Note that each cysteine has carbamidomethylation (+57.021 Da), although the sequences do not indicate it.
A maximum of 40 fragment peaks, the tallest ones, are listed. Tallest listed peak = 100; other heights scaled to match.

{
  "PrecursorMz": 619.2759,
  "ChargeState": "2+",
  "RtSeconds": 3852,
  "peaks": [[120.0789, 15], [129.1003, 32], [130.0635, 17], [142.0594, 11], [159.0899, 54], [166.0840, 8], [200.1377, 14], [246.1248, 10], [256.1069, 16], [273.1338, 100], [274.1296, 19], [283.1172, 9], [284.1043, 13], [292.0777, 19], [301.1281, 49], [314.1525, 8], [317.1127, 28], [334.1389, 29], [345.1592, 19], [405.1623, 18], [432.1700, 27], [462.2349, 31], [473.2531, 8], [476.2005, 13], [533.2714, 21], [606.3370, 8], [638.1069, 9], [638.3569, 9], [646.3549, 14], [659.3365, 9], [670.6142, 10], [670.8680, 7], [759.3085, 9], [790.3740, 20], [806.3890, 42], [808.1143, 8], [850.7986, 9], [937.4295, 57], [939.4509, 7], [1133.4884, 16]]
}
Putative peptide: NWMCLAKWE - 0.99
Modified residues: only the fixed ones; Theoretical neutral mass: 1236.5420 Da; Explained intensity: 65%; Backbone bonds with an ion: 6 of 8; Protein's organism: Homo sapiens; Order taken from the database: N1-W2, W8-E9
Ion assignments: 273.1338 [a2]; 937.4295 [y7]; 159.0899 [immonium W]; 301.1281 [b2]; 806.3890 [y6]; 462.2349 [y3]; 334.1389 [y2]; 432.1700 [b3]; 533.2714 [y4]; 345.1592 [int. CLA]; 292.0777 [int. MC]; 405.1623 [int. MCL]; 646.3549 [y5]; 200.1377 [int. AK]; 476.2005 [int. MCLA]; 284.1043 [b2-NH3]; 283.1172 [b2-H2O]; 473.2531 [int. CLAK]

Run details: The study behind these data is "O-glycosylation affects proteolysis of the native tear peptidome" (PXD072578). The biological source of the sample is Homo sapiens. Endogenous (native) tear fluid peptides were profiled to characterise circulating O-glycopeptides and how O-glycan proximity affects proteolytic cleavage. Tear fluid from two individual donors and one pooled sample was analysed label-free without enzymatic digestion. No protease digestion was performed before the peptides were measured. Measured on Orbitrap Eclipse (HCD).